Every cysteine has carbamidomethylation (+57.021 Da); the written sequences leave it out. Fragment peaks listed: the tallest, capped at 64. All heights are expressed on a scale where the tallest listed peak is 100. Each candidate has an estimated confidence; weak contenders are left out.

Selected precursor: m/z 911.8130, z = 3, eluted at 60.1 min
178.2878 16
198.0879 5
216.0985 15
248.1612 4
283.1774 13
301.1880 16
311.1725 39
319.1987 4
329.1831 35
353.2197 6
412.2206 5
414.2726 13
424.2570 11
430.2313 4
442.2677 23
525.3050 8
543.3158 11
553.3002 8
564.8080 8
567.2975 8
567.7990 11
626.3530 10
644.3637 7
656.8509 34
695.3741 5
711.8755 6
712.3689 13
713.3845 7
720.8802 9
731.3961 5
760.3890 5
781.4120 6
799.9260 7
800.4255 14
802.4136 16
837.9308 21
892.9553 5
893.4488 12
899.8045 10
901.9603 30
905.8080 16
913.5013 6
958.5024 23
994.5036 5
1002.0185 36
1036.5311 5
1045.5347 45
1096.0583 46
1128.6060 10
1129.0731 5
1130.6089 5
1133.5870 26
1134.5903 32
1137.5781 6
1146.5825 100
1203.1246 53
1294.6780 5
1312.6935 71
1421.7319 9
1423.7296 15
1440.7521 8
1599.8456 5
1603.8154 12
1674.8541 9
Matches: {"GASIITTSSIQAYQPSPHLLDYAATK": "99%"}
Precursor error: +5.5 ppm | Taxon: Escherichia coli | Neutral mass: 2732.417 Da | Order not shown by the fragments: G1-S3, P15-S16, P17-L19, L20-D21, Y22-A23, T25-K26
Fragment matches: 248.1612 = y_2 | 319.1987 = y_3 | 553.3002 = y_5 | 781.4120 = y_7 | 1128.6060 = y_10 | 564.8080 = y_10 2+ | 1312.6935 = y_12 | 656.8509 = y_12 2+ | 1440.7521 = y_13 | 720.8802 = y_13 2+ | 1603.8154 = y_14 | 802.4136 = y_14 2+ | 1674.8541 = y_15 | 837.9308 = y_15 2+ | 901.9603 = y_16 2+ | 958.5024 = y_17 2+ | 1002.0185 = y_18 2+ | 1045.5347 = y_19 2+ | 1096.0583 = y_20 2+ | 1146.5825 = y_21 2+ | 1203.1246 = y_22 2+ | 216.0985 = b_3 | 329.1831 = b_4 | 442.2677 = b_5 | 543.3158 = b_6 | 644.3637 = b_7 | 731.3961 = b_8 | 1130.6089 = b_12 | 1421.7319 = b_14 | 301.1880 = y_3-H2O | 1294.6780 = y_12-H2O | 1423.7296 = y_13-NH3 | 711.8755 = y_13-H2O 2+ | 712.3689 = y_13-NH3 2+ | 892.9553 = y_16-H2O 2+ | 893.4488 = y_16-NH3 2+ | 1036.5311 = y_19-H2O 2+ | 1137.5781 = y_21-H2O 2+ | 198.0879 = b_3-H2O | 311.1725 = b_4-H2O | 424.2570 = b_5-H2O | 525.3050 = b_6-H2O | 626.3530 = b_7-H2O | 713.3845 = b_8-H2O | 913.5013 = b_10-H2O | 414.2726 = a_5 | 905.8080 = precursor-H2O 3+

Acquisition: Biological source: Escherichia coli. Sample conditions: fraction: peptide SEC fraction 7. The peptides result from digestion with trypsin. Instrument used: Orbitrap Fusion Lumos. Fragmentation used: HCD.